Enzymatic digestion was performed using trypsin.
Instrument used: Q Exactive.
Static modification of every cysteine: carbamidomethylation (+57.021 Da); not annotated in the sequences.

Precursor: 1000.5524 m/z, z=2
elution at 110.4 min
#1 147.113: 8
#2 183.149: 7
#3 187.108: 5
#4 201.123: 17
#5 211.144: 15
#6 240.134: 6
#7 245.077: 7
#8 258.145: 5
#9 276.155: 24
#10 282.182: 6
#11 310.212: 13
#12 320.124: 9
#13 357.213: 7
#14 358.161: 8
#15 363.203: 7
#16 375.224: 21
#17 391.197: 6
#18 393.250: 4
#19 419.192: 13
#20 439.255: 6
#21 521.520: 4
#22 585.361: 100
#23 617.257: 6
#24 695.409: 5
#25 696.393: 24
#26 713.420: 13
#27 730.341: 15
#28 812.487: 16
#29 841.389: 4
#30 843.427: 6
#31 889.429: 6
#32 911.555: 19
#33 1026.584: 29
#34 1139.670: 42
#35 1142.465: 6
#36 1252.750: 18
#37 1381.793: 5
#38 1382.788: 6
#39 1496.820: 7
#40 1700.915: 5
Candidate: ISVGFDELLDVVQPIVEK
Est. probability: 0.99
Competing matches: -
Chemical formula: C92H150N20O29
Monoisotopic mass: 1999.0878 Da
Mass error: +1.2 ppm
Bonds covered: 15 of 17
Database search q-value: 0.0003
Neutral mass: 1999.090 Da
Specificity: one end was not made by the enzyme
Residues the ladder does not order: I1-S2, P14-I15
Fragment matches:
- 147.113: y1
- 183.149: int PI-CO
- 187.108: int SV
- 201.123: b2
- 211.144: int PI
- 245.077: int DE
- 258.145: y2-H2O
- 276.155: y2
- 282.182: b3-H2O
- 310.212: int PIV
- 320.124: int GFD
- 357.213: b4
- 358.161: int DEL
- 375.224: y3
- 391.197: int SVGF
- 419.192: int VGFD
- 439.255: int PIVE
- 585.361: y5
- 695.409: y6-H2O
- 696.393: y6-NH3
- 713.420: y6
- 730.341: b7-H2O
- 812.487: y7
- 843.427: b8-H2O
- 911.555: y8
- 1026.584: y9
- 1139.670: y10
- 1252.750: y11
- 1381.793: y12
- 1382.788: y12 M+1
- 1496.820: y13
- 1700.915: y15